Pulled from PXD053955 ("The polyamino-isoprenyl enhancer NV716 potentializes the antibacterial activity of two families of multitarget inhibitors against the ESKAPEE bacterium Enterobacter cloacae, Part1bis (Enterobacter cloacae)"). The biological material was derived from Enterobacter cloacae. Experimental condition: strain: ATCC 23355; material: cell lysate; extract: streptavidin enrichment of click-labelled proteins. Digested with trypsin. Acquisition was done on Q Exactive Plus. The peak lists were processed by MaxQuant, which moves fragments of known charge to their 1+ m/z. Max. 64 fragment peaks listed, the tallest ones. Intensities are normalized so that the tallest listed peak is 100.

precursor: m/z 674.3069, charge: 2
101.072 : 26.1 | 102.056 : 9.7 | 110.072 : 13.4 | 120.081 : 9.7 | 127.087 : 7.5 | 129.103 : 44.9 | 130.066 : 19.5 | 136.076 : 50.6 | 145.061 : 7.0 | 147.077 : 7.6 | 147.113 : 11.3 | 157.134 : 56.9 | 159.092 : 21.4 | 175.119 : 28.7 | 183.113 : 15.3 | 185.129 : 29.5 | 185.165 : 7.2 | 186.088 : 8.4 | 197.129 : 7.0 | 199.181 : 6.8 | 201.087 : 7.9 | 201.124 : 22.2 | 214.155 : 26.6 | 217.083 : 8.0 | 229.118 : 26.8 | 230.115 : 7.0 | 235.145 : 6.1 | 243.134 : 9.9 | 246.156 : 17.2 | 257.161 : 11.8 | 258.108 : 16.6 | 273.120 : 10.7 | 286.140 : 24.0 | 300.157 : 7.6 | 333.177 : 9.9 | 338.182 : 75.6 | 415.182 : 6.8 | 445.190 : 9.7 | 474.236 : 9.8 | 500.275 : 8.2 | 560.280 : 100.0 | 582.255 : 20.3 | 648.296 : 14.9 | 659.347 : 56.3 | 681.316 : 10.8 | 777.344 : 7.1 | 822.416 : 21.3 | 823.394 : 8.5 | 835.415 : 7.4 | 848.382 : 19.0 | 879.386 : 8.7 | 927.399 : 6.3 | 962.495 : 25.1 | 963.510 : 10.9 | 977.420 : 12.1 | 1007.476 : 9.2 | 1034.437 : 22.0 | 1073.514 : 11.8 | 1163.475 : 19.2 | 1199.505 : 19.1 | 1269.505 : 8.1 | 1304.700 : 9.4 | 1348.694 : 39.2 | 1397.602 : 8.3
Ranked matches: {"ALEGEAEWEE(+57.02)K": "70%"}
Peak identities:
* 102.056 = Imm-E
* 129.103 = y1-H2O+
* 147.113 = y1+
* 157.134 = a2+
* 159.092 = Imm-W
* 185.129 = b2+
* 258.108 = internal-GEA
* 300.157 = internal-LEG
* 333.177 = y2+
* 445.190 = y3-NH3+
* 582.255 = y9++
* 648.296 = y4+
* 777.344 = y5+
* 848.382 = y6+
* 977.420 = y7+
* 1034.437 = y8+
* 1163.475 = y9+